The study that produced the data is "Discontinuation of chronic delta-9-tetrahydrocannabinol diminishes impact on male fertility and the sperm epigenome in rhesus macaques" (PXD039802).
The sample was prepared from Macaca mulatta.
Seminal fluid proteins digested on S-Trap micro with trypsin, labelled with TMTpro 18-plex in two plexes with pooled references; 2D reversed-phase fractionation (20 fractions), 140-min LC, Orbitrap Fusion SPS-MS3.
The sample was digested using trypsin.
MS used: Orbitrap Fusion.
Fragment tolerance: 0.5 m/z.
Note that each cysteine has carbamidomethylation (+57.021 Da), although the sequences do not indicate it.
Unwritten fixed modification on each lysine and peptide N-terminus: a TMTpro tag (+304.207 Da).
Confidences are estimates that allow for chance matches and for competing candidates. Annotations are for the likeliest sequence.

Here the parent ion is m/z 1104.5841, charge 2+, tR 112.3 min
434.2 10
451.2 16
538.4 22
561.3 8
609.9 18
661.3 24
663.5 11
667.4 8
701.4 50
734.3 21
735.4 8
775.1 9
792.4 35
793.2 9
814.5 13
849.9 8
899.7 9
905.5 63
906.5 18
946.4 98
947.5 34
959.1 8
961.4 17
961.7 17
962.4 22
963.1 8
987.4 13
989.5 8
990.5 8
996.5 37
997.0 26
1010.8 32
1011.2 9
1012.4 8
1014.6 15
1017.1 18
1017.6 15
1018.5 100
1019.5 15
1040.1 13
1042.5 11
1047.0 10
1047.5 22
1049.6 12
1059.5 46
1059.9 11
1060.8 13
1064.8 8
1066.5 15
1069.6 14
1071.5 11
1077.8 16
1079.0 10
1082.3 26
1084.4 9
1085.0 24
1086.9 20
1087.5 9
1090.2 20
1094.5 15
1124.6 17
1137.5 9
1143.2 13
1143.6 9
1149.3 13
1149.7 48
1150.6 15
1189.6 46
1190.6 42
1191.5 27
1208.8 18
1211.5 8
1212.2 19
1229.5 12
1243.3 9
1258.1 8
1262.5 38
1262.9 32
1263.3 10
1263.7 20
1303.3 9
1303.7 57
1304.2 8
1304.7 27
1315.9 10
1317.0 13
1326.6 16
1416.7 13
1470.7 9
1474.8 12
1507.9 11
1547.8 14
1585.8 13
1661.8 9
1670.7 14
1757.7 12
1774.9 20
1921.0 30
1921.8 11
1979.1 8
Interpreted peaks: 734.3: y6, 946.4: y8 +PD, 1059.5: y9 +L, 1190.6: y10 +M, 1303.7: y11 +I, 1416.7: y12 +I, 1547.8: y13 +M, 1661.8: y14 +N, 1774.9: y15 +L, 434.2: b1 +E, 661.3: b3 +LN, 792.4: b4 +M, 905.5: b5 +I, 1018.5: b6 +I, 1149.7: b7 +M, 1262.9: b8 +L, 1474.8: b10 +PD, 1921.0: b14, 1585.8: b11-H2O, 735.4: y6 iso1, 906.5: b5 iso1, 947.5: y8 iso1, 1019.5: b6 iso1, 1150.6: b7 iso1, 1191.5: y10 iso1, 1921.8: b14 iso1
Proposed peptide: ELNMIIMLPDETTDLR (confidence 99%)
Formula: C89[13C]7H163N21[15N]2O31S2; Monoisotopic mass: 2207.1502 Da; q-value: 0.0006; Observed mass: 2207.154 Da; Stretches of unproven order: P9-D10, E11-D14, L15-R16